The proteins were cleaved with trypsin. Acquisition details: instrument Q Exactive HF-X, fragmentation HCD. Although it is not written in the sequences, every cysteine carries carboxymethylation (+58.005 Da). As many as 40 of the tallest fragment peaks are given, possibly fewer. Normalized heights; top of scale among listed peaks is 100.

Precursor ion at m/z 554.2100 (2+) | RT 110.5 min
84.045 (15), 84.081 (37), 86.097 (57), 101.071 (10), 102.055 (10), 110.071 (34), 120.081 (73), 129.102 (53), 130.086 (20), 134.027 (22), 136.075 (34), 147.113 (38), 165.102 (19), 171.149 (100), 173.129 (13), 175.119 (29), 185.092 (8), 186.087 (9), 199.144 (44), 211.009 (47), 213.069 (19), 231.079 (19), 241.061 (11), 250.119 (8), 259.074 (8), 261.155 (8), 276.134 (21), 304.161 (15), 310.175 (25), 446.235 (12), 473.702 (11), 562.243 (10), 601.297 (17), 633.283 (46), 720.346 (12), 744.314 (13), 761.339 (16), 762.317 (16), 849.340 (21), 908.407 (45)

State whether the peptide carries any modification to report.
No, none to report.

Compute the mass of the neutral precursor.
1106.405 Da. Working: subtract the proton mass 1.00728 from the m/z, then multiply by 2.

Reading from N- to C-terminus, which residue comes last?
Lysine (K)

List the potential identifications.
CPSCGAYYK
Chance of being right: 99%

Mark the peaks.
m/z 84.081: immonium K-NH3
m/z 129.102: y1-H2O
m/z 130.086: y1-NH3
m/z 134.027: a1
m/z 136.075: immonium Y
m/z 147.113: y1
m/z 231.079: a2
m/z 241.061: b2-H2O
m/z 259.074: b2
m/z 310.175: y2
m/z 473.702: y8++
m/z 601.297: y5
m/z 762.317: y6
m/z 849.340: y7
Apparently also in the isolation window: VVFQAEEER (2+, m/z 553.78): y1 175.119, b2 199.144, y2 304.161, y4 562.243, y5 633.283, y6 761.339, y7 908.407